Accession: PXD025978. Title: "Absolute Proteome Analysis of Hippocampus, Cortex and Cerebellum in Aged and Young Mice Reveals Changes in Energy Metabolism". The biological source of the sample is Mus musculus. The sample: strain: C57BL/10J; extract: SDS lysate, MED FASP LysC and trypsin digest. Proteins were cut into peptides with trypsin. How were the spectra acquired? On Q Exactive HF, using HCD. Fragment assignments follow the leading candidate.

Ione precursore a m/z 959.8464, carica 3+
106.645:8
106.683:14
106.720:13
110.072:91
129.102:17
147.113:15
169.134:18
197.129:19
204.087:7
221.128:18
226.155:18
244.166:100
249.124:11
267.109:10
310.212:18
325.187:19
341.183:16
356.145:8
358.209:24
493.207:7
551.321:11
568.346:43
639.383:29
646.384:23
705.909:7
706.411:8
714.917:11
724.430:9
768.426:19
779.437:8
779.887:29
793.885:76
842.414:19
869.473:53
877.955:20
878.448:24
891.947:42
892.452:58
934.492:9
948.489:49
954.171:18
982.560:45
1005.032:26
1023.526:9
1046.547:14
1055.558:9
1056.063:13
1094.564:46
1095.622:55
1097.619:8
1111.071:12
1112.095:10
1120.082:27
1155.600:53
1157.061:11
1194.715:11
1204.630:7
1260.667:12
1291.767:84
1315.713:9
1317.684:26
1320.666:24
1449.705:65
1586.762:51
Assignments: 147.113 is y1, 244.166 is y2, 358.209 is y3, 568.346 is y5, 639.383 is y6, 768.426 is y7, 869.473 is y8, 982.560 is y9, 1194.715 is y11, 1291.767 is y12, 646.384 is y12^2, 714.917 is y13^2, 779.437 is y14^2, 249.124 is b2, 1023.526 is b8, 1094.564 is b9, 1320.666 is b11, 1449.705 is b12, 1586.762 is b13, 793.885 is b13^2, 842.414 is b14^2, 891.947 is b15^2, 948.489 is b16^2, 1005.032 is b17^2, 1055.558 is b18^2, 1120.082 is b19^2, 1155.600 is b20^2, 1260.667 is b22^2, 1317.684 is b23^2, 129.102 is y1-H2O, 226.155 is y2-H2O, 341.183 is y3-NH3, 551.321 is y5-NH3, 705.909 is y13-H2O^2, 1046.547 is b18-H2O^2, 1111.071 is b19-H2O^2, 221.128 is a2, 954.171 is parent-NH3^3, 169.134 is internal-PV-CO, 197.129 is internal-PV, 267.109 is internal-EH, 310.212 is internal-PVL, 325.187 is internal-PLN, 356.145 is internal-PEE, 493.207 is internal-PEEH, 110.072 is imm. H, 706.411 is y13-H2O^2 13C, 892.452 is b15^2 13C, 1056.063 is b18^2 13C
Ranked matches:
1. TFYNELRVAPEEHPVLLTEAPLNPK: 0.99
Theoretical neutral mass: 2876.5072 Da | Precursor error: +3.5 ppm | Matched intensity: 86% | Bonds covered: 16 of 24 | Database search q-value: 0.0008